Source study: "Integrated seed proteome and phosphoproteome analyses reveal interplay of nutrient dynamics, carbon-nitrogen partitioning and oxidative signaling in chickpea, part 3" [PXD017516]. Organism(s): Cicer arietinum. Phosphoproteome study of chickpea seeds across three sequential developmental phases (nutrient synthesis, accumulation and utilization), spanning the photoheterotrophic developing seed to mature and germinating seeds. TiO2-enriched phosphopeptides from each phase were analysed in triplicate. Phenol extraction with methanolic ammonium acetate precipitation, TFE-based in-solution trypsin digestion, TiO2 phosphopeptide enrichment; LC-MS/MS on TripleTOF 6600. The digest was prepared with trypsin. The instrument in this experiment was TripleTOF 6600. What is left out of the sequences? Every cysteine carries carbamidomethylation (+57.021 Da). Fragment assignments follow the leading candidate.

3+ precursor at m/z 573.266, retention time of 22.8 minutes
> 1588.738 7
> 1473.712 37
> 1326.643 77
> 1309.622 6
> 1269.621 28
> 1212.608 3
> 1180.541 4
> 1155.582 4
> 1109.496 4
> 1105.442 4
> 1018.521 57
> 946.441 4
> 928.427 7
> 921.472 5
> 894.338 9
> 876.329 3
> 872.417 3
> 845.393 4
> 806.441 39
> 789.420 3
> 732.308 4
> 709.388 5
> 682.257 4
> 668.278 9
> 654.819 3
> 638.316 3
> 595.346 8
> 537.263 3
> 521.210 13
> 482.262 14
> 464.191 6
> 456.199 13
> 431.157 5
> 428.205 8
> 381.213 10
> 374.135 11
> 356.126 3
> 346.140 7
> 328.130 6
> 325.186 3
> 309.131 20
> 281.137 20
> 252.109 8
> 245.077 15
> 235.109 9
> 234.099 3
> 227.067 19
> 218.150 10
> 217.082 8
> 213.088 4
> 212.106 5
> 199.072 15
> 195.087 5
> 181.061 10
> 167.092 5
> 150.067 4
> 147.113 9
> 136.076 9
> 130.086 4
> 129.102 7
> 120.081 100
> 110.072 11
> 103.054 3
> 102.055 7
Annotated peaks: 147.113 -> y1, 218.150 -> y2, 381.213 -> y3, 482.262 -> y4, 595.346 -> y5, 709.388 -> y6, 806.441 -> y7, 921.472 -> y8, 1018.521 -> y9, 1155.582 -> y10, 1212.608 -> y11, 1269.621 -> y12, 1326.643 -> y13, 1473.712 -> y14, 1588.738 -> y15, 245.077 -> b2, 129.102 -> y1-H2O, 130.086 -> y1-NH3, 789.420 -> y7-NH3, 1309.622 -> y13-NH3, 654.819 -> y13-H2O++, 227.067 -> b2-H2O, 374.135 -> b3-H2O, 431.157 -> b4-H2O, 682.257 -> b7-H2O, 894.338 -> b9-H2O, 1105.442 -> b11-H2O, 102.055 -> a1, 217.082 -> a2, 167.092 -> int GH-CO, 195.087 -> int GH, 213.088 -> int PD, 235.109 -> int YA, 252.109 -> int GGH, 309.131 -> int GGGH, 325.186 -> int PNL, 537.263 -> int PDPNL, 638.316 -> int PDPNLT, 110.072 -> H immonium, 120.081 -> F immonium, 136.076 -> Y immonium
Peptide matches:
1. EDFGGGHPDPNLTYAK (near certain, 99%)
Chemical formula: C76H108N20O26
Calculated monoisotopic mass: 1716.7744 Da
Matched intensity: 79%
Bond coverage: 15 of 15
Observed mass: 1716.776 Da
Order not shown by the fragments: none